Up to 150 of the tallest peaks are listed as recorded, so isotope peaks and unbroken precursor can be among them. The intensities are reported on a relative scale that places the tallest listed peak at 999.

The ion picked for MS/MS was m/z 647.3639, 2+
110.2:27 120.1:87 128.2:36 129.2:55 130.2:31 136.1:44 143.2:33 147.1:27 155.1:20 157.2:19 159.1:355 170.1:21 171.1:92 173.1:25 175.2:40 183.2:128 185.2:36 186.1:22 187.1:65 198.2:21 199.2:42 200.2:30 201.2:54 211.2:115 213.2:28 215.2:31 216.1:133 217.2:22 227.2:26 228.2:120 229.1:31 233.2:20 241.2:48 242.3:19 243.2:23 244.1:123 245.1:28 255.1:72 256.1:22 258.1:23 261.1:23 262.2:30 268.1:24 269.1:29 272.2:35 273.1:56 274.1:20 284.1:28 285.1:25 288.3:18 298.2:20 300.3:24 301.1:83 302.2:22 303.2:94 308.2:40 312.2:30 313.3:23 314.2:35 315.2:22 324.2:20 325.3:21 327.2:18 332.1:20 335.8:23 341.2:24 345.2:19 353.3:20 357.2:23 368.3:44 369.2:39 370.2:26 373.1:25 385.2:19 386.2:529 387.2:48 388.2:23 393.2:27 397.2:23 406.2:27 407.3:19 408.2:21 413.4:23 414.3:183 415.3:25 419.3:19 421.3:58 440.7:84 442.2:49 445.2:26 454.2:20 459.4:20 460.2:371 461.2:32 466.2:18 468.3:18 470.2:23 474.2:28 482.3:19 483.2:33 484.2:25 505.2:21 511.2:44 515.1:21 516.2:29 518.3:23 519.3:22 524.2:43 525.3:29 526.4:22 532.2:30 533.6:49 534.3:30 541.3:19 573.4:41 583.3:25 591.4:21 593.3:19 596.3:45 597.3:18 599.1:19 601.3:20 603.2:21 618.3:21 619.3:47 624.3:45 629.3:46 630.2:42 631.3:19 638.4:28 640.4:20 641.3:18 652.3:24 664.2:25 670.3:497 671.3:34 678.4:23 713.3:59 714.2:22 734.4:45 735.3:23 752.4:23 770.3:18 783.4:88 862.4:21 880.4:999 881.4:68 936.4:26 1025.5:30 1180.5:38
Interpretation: LGGWPLPLPTDK [99%]
Modifications: none
Elemental formula: C62H96N14O16
Intensity explained: 50%
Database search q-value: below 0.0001
Precursor neutral mass: 1292.713 Da
Order not fixed by the main ion series: L1-G2, P9-T10
Identified fragments: 147.1 = y1, 262.2 = y2, 460.2 = y4, 573.4 = y5, 670.3 = y6, 783.4 = y7, 880.4 = y8, 440.7 = y8²⁺, 171.1 = b2, 228.2 = b3, 414.3 = b4, 511.2 = b5, 624.3 = b6, 244.1 = y2-H2O, 652.3 = y6-H2O, 211.2 = b3-NH3, 386.2 = a4, 483.2 = a5, 159.1 = W immonium, 415.3 = b4 M+1, 461.2 = y4 M+1, 671.3 = y6 M+1, 881.4 = y8 M+1

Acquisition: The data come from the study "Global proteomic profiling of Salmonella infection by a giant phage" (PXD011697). The sample analysed here came from Salmonella phage SPN3US. Conditions of this sample: material: cells; medium: M9CA medium with glucose. The peptides result from digestion with trypsin. Instrument used: Orbitrap Fusion Lumos. Low-resolution MS/MS; allow 0.5 m/z on fragment masses.